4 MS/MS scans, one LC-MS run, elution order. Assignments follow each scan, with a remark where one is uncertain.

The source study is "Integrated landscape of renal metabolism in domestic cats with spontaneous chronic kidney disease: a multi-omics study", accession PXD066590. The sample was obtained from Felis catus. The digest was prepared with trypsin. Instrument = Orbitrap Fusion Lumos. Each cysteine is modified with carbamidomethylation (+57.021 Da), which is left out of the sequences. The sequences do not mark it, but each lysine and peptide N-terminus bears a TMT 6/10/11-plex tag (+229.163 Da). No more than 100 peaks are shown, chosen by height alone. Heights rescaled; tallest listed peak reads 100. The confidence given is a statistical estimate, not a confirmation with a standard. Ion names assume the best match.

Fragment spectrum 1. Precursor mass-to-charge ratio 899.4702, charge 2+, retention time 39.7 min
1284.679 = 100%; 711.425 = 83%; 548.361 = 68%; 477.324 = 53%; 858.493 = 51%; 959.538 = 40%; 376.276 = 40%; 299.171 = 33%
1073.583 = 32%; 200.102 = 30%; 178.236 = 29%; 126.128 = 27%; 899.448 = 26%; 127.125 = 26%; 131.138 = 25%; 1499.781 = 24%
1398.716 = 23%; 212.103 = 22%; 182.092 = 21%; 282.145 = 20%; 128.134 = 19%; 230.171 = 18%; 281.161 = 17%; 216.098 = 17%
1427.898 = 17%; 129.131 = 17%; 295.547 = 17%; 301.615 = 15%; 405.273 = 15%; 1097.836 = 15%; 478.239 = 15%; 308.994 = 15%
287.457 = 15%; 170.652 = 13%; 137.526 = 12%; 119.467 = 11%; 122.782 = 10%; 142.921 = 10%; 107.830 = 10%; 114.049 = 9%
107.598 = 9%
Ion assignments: no ion series assigned
Putative IDs: unassigned

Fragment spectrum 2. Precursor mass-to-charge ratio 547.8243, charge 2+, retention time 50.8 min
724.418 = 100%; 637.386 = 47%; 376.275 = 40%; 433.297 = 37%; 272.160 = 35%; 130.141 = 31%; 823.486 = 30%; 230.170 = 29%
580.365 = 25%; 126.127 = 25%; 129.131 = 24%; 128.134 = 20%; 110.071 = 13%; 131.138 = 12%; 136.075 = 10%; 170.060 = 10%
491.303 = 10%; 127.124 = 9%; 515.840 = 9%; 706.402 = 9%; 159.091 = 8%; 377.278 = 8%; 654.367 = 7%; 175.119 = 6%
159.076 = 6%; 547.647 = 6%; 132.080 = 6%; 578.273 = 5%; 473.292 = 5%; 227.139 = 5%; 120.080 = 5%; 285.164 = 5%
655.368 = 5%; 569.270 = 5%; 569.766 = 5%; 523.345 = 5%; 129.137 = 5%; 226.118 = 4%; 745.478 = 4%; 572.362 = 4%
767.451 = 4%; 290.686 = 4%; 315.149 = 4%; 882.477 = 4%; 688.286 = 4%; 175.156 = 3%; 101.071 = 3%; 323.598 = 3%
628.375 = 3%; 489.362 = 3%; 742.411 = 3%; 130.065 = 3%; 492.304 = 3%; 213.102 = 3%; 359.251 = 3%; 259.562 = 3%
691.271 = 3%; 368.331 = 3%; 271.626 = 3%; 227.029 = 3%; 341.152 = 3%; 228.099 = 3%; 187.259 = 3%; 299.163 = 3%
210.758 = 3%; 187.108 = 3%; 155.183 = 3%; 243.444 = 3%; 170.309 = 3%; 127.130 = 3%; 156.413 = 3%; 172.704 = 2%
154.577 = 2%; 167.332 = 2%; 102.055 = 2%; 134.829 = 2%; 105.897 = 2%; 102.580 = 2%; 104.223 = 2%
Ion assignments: no ion series assigned
Putative IDs: unknown

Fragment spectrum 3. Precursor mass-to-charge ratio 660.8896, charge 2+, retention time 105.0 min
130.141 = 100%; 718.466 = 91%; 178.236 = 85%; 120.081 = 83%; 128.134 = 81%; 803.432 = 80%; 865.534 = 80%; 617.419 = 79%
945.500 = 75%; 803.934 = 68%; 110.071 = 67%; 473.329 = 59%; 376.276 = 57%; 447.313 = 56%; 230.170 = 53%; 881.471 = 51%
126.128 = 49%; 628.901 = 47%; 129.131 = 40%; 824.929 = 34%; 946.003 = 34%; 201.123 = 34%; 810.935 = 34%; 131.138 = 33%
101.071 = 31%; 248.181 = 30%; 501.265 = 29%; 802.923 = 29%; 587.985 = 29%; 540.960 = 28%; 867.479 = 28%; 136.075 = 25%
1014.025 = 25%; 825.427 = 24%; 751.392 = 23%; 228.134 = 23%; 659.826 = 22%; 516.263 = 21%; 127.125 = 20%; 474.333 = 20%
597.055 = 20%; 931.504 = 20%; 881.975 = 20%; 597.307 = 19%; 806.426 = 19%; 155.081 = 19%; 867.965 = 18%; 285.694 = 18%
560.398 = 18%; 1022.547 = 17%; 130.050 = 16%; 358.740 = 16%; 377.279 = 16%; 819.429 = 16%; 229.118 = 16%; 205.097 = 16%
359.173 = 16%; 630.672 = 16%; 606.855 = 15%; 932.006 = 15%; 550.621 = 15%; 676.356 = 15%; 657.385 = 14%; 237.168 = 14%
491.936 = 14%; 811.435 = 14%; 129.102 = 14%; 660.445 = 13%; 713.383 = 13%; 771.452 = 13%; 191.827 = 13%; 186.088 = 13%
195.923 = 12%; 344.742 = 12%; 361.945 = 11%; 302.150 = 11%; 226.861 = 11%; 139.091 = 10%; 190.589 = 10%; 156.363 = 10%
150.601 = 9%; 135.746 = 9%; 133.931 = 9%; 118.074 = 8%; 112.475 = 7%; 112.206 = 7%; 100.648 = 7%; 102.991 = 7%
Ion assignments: no ion series assigned
Putative IDs: unassigned

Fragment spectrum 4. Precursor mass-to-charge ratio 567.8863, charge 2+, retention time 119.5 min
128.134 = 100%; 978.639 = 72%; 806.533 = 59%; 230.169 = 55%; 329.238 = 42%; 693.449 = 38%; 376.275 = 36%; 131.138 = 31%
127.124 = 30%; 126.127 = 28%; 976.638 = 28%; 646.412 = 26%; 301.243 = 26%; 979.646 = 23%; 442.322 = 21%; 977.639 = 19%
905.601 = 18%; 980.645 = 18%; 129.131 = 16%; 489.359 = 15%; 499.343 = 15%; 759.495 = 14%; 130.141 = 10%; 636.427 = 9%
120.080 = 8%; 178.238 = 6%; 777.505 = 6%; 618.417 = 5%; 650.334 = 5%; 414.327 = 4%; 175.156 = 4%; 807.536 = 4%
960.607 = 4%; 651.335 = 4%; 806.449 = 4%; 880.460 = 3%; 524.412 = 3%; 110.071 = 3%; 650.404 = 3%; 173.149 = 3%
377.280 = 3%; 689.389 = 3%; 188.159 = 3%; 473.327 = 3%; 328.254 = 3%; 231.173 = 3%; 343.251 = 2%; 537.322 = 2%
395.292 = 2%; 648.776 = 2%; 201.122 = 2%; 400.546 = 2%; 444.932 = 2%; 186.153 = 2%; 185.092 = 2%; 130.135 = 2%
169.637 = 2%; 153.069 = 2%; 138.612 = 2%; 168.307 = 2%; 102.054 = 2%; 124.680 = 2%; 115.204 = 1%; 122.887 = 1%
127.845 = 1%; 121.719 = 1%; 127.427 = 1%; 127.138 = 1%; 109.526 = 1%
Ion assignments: no ion series assigned
Putative IDs: unknown